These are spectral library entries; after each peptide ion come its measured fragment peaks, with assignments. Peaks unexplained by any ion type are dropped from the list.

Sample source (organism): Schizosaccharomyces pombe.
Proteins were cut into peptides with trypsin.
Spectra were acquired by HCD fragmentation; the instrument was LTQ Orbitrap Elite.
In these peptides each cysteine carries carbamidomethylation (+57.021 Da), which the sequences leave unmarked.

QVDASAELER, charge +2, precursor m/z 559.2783
159.076 33 int(AS)
175.119 40 y1+
187.071 17 int(DA)
200.139 205 a2+
210.123 41 b2-H2O+
211.108 60 b2-NH3+
228.134 85 b2+
256.091 11 int(DAS-H2O)
274.102 11 int(DAS)
304.161 28 y2+
325.150 34 b3-H2O+
326.134 165 b3-NH3+
343.160 22 b3+
352.682 12 y6++
388.200 11 y7++
396.186 19 b4-H2O+
397.171 75 b4-NH3+
417.245 75 y3+
436.709 18 y8-H2O++
484.202 45 b5-NH3+
546.288 102 y4+
550.271 999 precursor-H2O++
617.325 199 y5+
683.296 10 b7-H2O+
686.346 17 y6-H2O+
704.356 360 y6+
775.394 139 y7+
890.420 525 y8+
989.487 51 y9+
Confidence: 0.99